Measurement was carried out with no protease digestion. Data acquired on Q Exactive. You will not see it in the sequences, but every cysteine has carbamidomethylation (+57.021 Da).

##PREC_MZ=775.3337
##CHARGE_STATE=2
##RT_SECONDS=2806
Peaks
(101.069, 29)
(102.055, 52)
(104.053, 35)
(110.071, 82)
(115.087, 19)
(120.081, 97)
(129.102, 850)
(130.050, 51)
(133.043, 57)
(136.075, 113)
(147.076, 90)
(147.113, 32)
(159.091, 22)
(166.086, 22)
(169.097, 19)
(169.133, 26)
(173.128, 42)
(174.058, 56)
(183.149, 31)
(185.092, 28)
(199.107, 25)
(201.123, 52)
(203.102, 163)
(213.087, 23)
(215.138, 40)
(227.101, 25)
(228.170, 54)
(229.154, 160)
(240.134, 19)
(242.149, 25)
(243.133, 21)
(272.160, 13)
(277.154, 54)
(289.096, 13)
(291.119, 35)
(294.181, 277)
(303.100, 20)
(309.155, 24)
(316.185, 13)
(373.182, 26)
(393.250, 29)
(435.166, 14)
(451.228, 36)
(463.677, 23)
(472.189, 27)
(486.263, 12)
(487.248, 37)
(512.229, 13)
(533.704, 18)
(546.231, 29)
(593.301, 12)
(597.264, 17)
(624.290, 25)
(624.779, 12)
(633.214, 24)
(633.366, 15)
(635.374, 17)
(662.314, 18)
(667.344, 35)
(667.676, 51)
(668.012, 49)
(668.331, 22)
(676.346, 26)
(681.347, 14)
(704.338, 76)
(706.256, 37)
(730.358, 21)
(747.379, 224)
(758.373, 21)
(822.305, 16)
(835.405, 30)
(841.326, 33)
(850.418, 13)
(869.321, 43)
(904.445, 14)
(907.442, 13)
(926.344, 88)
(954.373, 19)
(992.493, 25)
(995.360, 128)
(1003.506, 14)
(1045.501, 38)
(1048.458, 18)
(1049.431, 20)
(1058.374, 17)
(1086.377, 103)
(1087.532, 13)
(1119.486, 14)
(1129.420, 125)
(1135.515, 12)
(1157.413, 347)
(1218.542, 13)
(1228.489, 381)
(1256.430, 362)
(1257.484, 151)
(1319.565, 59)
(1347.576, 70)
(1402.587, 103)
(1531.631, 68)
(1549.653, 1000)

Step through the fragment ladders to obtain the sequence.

Precursor m/z 775.3337, charge 2+, neutral mass 1548.653 Da.

y series, read from the C-terminus, beginning at water plus a proton (19.018):
y1 166.086: +147.068 = F
y2 294.181: +128.095 = K
y3 393.250: +99.069 = V
Step from the last y ion to MH+: 1156.41 = unidentified residues

We read the b series from the N-terminus, starting from a proton (1.007):
b1 174.058: +173.051 = M with the terminal +42.01
b2 303.100: +129.042 = E
b4 546.231: +243.131 = maybe D + K, or R + S; order not shown
b5 706.256: +160.025 = C(+57.02)
b6 869.321: +163.065 = Y
b7 926.344: +57.023 = G
b8 1086.377: +160.033 = C(+57.02)
b9 1157.413: +71.036 = A
Last b -> MH+ - H2O (whole peptide): 374.24 = unidentified residues

Putting the steps together: [Acetyl]-ME(243.131 Da)CYGCAVKF. This is not a full sequence.

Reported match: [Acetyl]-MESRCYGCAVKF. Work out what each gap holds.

Gap 243.131 -> SR (243.133)
Its calculated mass is 1548.652 Da, and the precursor gives 1548.653.

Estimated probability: 99%
Labelled peaks: 166.086: y1; 294.181: y2; 393.250: y3; 624.290: y10++; 174.058: b1; 303.100: b2; 546.231: b4; 706.256: b5; 869.321: b6; 435.166: b6++; 926.344: b7; 463.677: b7++; 1086.377: b8; 1157.413: b9; 277.154: y2-NH3; 841.326: a6; 1129.420: a9; 1549.653: prec; 102.055: Imm-E; 104.053: Imm-M; 120.081: Imm-F; 133.043: Imm-C(cam); 136.075: Imm-Y